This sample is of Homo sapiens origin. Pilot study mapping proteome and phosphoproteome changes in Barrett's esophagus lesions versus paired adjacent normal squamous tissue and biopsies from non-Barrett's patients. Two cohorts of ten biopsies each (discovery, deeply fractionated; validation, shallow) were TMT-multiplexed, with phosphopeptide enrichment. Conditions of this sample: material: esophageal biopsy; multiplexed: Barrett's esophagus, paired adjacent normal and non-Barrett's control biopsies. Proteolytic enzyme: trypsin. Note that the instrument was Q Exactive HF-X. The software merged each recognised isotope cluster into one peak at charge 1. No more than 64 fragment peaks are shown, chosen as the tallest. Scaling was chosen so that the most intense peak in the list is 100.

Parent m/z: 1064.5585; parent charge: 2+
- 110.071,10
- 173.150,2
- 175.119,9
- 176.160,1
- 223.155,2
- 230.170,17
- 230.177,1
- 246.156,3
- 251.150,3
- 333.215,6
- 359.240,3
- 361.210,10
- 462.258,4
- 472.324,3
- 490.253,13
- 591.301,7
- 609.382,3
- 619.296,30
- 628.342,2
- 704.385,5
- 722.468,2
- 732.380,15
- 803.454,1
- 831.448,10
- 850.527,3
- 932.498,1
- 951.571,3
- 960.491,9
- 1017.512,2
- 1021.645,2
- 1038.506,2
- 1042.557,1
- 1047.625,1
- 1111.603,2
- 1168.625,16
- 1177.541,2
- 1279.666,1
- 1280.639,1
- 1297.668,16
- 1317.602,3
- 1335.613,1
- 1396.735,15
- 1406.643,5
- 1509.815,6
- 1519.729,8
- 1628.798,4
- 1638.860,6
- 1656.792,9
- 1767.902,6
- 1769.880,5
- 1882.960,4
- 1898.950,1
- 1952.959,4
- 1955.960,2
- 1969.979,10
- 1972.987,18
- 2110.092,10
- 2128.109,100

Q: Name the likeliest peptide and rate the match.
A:
* [TMT6plex]-MEEIVEGC[Carbamidomethyl]TGALHILAR | 0.99

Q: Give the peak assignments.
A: 110.071 Imm-H, 175.119 y1, 223.155 internal-LH-CO, 230.170 tag ion, 246.156 y2, 251.150 internal-LH, 333.215 a1, 359.240 y3, 361.210 b1, 462.258 a2, 472.324 y4, 490.253 b2, 591.301 a3, 609.382 y5, 619.296 b3, 704.385 a4, 722.468 y6, 732.380 b4, 803.454 a5, 831.448 b5, 850.527 y8, 932.498 a6, 951.571 y9, 960.491 b6, 1017.512 b7, 1111.603 y10, 1168.625 y11, 1177.541 b8, 1279.666 y12-H2O, 1280.639 y12-NH3, 1297.668 y12, 1317.602 b10-H2O, 1335.613 b10, 1396.735 y13, 1406.643 b11, 1509.815 y14, 1519.729 b12, 1628.798 a13, 1638.860 y15, 1656.792 b13, 1767.902 y16, 1769.880 b14, 1882.960 b15, 2128.109 precursor